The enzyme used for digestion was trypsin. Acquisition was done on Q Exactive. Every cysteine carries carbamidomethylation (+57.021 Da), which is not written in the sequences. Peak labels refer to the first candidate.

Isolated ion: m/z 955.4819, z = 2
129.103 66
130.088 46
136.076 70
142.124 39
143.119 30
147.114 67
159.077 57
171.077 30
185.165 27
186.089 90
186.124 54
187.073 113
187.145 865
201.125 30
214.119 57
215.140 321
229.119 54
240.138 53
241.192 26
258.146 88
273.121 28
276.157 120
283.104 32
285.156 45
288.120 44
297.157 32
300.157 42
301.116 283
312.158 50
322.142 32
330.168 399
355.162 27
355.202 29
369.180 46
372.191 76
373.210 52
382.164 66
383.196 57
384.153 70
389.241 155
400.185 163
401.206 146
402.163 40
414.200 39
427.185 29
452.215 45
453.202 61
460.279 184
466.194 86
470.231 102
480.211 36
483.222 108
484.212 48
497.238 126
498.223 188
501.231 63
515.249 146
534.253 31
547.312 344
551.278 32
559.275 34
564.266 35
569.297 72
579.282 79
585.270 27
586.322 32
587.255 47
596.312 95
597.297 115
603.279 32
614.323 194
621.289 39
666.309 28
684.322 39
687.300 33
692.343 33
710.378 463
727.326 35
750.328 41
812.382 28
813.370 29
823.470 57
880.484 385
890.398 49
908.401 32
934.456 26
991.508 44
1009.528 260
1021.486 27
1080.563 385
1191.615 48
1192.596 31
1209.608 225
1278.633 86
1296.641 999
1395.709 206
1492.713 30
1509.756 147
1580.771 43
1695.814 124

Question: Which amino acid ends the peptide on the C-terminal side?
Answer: K, that is, lysine.

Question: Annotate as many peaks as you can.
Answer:
1296.641,y12
187.145,a2
710.378,y6
330.168,b3
880.484,y8
1080.563,y10
547.312,y5
215.140,b2
301.116,int. DAN
1009.528,y9
1209.608,y11
1395.709,y13
614.323,b6
498.223,b5-17
460.279,y4
400.185,int. DANV
389.241,y3
1509.756,y14
515.249,b5
401.206,b4
497.238,b5-18
1695.814,y16
276.157,y2
597.297,b6-17
187.073,int. DA
596.312,b6-18
186.089,int. AN
258.146,y2-18
1278.633,y12-18
372.191,int. ANVS
136.076,immonium Y
147.114,y1
129.103,y1-18
214.119,int. NV
383.196,b4-18
159.077,int. SA
186.124,int. NV-28
229.119,int. ID
373.210,a4
312.158,b3-18
130.088,y1-17
285.156,int. ANV
288.120,int. SEA
991.508,y9-18
300.157,int. IDA
684.322,b7-17
414.200,int. IDAN
322.142,int. YSA
586.322,a6
201.125,int. ID-28
1492.713,y14-17
813.370,b8-17
812.382,b8-18

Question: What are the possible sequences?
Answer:
1. TIDANVSEAEGIYSALEK	99%

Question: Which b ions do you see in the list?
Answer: b2, b3, b4, b5 and b6.